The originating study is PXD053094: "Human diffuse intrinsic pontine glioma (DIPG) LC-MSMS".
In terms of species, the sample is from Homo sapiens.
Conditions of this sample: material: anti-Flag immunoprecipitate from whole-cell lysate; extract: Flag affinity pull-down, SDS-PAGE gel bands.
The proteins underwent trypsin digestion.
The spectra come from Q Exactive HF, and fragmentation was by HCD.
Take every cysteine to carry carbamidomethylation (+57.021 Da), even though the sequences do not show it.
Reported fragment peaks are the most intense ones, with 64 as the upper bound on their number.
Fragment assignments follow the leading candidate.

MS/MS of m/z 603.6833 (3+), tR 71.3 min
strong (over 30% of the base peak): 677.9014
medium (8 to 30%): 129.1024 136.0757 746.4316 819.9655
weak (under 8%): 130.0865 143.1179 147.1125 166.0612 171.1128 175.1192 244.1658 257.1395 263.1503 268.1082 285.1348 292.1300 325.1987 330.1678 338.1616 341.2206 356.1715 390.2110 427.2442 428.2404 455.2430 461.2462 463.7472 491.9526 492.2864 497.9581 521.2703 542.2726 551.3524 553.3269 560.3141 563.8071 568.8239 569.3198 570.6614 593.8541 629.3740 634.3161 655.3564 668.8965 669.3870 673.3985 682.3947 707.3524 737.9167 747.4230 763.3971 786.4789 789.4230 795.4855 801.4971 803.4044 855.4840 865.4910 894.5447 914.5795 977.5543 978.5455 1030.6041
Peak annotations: {"175.1192": "y1", "390.2110": "y3", "461.2462": "y4", "560.3141": "y5", "673.3985": "y6", "786.4789": "y7", "1030.6041": "y9", "593.8541": "y10++", "629.3740": "y11++", "677.9014": "y12++", "746.4316": "y13++", "497.9581": "y13+++", "819.9655": "y14++", "855.4840": "y15++", "570.6614": "y15+++", "171.1128": "b2", "455.2430": "b4", "568.8239": "b10++", "668.8965": "y12-H2O++", "669.3870": "y12-NH3++", "737.9167": "y13-NH3++", "143.1179": "a2", "427.2442": "a4", "257.1395": "int FH-CO", "285.1348": "int FH", "325.1987": "int PAR", "356.1715": "int AFH", "569.3198": "int PARPF"}
First choice: VAFHPARPFLLVASQR
Confidence in the match: secure
PTMs: none
Explained intensity: 71%
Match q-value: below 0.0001
Protein: Ribosome biogenesis protein BOP1 (BOP1, Q14137)
Residues: 585-600
Species: Homo sapiens
Precursor neutral mass: 1808.028 Da